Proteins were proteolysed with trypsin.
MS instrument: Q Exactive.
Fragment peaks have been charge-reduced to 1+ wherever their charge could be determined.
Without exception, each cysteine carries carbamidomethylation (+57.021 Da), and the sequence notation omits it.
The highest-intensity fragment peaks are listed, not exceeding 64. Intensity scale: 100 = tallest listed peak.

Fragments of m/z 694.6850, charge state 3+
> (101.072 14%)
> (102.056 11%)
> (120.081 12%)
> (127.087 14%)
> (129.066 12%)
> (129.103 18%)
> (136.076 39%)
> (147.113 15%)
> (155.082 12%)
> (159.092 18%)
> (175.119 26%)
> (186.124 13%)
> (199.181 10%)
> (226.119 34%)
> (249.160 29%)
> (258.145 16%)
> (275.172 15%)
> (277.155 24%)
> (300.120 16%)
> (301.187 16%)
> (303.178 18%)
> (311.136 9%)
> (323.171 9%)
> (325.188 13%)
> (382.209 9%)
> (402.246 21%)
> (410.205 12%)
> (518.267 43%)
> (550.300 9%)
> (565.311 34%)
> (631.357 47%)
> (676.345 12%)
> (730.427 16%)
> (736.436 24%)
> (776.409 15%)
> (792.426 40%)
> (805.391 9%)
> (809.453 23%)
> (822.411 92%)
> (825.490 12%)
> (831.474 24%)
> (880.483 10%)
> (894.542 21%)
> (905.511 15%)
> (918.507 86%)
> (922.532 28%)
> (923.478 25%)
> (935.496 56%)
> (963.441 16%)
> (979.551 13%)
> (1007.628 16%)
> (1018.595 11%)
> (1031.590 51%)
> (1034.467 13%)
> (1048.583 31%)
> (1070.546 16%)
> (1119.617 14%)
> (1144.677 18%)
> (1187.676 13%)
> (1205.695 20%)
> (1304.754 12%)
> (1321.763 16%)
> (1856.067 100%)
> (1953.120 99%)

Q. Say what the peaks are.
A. y1 +R at 175.12; y2 +Q at 303.18; y3 +V at 402.25; y4 +Y at 565.31; y6 +EQ at 822.41; y7 +I at 935.50; y8 +L at 1048.58; y9 +A at 1119.62; b2 +YL at 277.16; b8 at 963.44; y5-NH3 at 676.35; y6-NH3 at 805.39; a2 at 249.16; Imm-Q at 101.07; Imm-E at 102.06; Imm-Y at 136.08

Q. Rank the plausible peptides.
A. YLIDTNNEALIEQYVQR (99%)

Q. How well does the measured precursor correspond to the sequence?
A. The calculated m/z comes out at 694.6883, for an error of -4.7 ppm.

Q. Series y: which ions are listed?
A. y1, y2, y3, y4, y6, y7, y8 and y9.

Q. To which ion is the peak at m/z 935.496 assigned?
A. The peak at m/z 935.496 is the ion y7, which here means the last 7 residues (IEQYVQR), charge 1+.

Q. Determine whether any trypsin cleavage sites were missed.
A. Missed cleavages: none.